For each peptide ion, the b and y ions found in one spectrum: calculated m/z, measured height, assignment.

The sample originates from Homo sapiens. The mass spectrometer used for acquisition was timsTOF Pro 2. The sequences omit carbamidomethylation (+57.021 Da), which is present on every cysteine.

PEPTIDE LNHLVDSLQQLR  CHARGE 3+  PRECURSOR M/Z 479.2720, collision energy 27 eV
228.134 / 10 b2
288.203 / 61 y2
365.193 / 32 b3
416.262 / 35 y3
478.277 / 61 b4
510.777 / 26 b9^2
544.320 / 100 y4
577.346 / 10 b5
657.404 / 59 y5
692.373 / 26 b6
744.436 / 43 y6
779.405 / 22 b7
859.463 / 24 y7
892.489 / 21 b8
1020.547 / 39 b9

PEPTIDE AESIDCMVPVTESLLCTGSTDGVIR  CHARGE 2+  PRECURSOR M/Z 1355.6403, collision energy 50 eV
288.119 / 21 b3
288.203 / 91 y2
444.293 / 39 y4
516.230 / 39 b5
559.320 / 39 y5
747.400 / 77 y7
804.421 / 44 y8
807.301 / 100 b7
905.469 / 18 y9
906.370 / 53 b8
1102.491 / 81 b10
1178.583 / 19 y11
1203.538 / 58 b11
1291.667 / 18 y12
1378.699 / 37 y13
1507.742 / 46 y14
1532.697 / 18 b14
1608.790 / 51 y15
1645.781 / 18 b15

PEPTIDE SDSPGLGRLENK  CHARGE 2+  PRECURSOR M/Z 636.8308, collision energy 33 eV
390.198 / 24 y3
444.173 / 24 b5
716.405 / 27 y6
829.489 / 27 y7
886.510 / 100 y8
983.563 / 56 y9

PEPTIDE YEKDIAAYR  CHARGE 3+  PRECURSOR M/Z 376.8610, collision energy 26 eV
325.163 / 43 b5^2
338.182 / 57 y2
409.219 / 100 y3
421.208 / 87 b3
480.257 / 95 y4
483.256 / 36 y8^2
536.235 / 40 b4
593.341 / 70 y5
708.367 / 75 y6

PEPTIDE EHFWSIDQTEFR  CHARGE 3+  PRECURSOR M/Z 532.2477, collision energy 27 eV
267.109 / 40 b2
322.187 / 74 y2
414.177 / 91 b3
451.230 / 84 y3
458.203 / 49 b7^2
552.278 / 52 y4
600.257 / 38 b4
680.336 / 58 y5
687.289 / 56 b5
795.363 / 100 y6
908.447 / 34 y7